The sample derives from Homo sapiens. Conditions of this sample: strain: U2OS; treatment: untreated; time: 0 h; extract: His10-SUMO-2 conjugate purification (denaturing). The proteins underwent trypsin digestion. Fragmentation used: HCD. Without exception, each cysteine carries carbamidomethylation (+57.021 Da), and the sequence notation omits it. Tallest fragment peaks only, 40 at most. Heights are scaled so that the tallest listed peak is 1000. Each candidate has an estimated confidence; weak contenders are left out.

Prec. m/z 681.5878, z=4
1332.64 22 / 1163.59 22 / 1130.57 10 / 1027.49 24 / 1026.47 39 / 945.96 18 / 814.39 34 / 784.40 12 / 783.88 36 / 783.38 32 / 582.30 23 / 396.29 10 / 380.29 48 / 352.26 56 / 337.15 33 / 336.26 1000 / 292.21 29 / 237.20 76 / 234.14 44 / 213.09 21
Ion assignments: y2 +SK at 234.14; y10 at 1163.59; y10(2+) at 582.30; y14(2+) at 783.38; y17(2+) +PDI at 945.96; y18(2+) +Y at 1027.49; b3-H2O at 337.15; b6-H2O at 814.39; b8-H2O at 1026.47; y14(2+) M+1 at 783.88
Interpretation: EPQWKYPDISDSISTERILDDSK selected as M+1
Posterior probability: 0.60
Alternatives: none of these (0.40)
Precursor neutral mass: 2722.322 Da (M+1 peak)